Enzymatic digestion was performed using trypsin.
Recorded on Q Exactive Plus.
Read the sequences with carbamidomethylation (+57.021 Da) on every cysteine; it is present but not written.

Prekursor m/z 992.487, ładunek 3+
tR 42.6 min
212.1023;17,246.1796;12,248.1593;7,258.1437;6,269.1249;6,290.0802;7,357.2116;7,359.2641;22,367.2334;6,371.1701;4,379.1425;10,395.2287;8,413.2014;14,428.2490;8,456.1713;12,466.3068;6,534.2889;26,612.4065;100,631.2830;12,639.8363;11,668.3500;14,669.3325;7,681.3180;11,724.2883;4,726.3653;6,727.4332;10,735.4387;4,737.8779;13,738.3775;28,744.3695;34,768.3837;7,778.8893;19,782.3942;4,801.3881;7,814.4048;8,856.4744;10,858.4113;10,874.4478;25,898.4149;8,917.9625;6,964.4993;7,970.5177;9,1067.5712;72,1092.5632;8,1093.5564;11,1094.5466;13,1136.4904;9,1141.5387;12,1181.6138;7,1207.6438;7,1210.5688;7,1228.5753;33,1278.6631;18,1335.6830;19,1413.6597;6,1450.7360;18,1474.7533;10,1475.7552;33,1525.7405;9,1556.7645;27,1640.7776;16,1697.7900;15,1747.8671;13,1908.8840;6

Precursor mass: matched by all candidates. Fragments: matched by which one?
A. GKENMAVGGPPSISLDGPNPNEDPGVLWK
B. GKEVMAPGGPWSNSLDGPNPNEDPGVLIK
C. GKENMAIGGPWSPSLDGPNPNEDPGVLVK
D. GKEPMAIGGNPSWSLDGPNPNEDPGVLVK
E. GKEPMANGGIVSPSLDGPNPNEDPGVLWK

C

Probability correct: 99%
Explained peaks:
  246.1796 y2 +VK
  359.2641 y3 +L
  612.4065 y6 +PGV
  727.4332 y7 +D
  856.4744 y8 +E
  970.5177 y9 +N
  1067.5712 y10 +P
  534.2889 y10(2+)
  1181.6138 y11 +N
  1278.6631 y12 +P
  639.8363 y12(2+)
  1335.6830 y13 +G
  668.3500 y13(2+)
  1747.8671 y17
  874.4478 y17(2+)
  917.9625 y18(2+) +S
  631.2830 b6
  744.3695 b7 +I
  801.3881 b8 +G
  858.4113 b9 +G
  1141.5387 b11 +PW
  1228.5753 b12 +S
  1525.7405 b15 +PSL
  1640.7776 b16 +D
  1697.7900 b17 +G
  1908.8840 b19 +PN
  726.3653 b7-H2O
  1210.5688 b12-H2O
  212.1023 int(PN)
  258.1437 int(KE)
  269.1249 int(GPN)
  367.2334 int(PGVL)
  371.1701 int(PWS)
  413.2014 int(PSLD)
  456.1713 int(PNED)